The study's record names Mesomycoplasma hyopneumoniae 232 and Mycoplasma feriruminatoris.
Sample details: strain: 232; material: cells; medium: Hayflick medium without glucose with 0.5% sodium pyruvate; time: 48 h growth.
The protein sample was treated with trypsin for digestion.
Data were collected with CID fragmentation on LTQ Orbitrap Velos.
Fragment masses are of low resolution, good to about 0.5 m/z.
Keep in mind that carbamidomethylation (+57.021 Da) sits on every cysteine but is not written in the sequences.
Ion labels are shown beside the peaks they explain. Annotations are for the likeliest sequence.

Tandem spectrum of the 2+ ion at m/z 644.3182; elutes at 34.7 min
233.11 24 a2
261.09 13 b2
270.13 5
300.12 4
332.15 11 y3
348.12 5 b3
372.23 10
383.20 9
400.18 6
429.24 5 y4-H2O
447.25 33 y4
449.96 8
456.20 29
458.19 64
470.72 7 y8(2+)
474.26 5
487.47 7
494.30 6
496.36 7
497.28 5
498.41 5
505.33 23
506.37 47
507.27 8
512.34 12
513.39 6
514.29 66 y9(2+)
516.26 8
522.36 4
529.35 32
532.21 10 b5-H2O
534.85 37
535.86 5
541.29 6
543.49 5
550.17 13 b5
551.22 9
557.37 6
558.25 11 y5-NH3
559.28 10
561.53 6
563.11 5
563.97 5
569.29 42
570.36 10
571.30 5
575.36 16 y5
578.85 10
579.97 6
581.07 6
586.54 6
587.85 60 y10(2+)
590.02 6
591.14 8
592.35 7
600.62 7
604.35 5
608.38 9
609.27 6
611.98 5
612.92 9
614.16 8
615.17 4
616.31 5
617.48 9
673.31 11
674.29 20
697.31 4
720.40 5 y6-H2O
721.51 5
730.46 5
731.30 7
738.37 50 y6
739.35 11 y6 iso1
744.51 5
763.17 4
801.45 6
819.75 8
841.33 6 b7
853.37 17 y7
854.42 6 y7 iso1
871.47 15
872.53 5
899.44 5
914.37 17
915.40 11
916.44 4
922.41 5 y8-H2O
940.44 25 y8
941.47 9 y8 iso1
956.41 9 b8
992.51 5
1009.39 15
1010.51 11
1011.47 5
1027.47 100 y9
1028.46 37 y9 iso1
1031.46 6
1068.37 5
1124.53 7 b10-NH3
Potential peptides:
1. LFSSDYQN(deam)GKK | 0.99
Theoretical neutral mass: 1286.6143 Da
Backbone bonds with an ion: 8 of 10
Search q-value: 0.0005
Protein: Lppt protein (mhp384, Q600S0)
Species: Mesomycoplasma hyopneumoniae
Neutral mass: 1286.622 Da
Order not shown by the fragments: G9-K11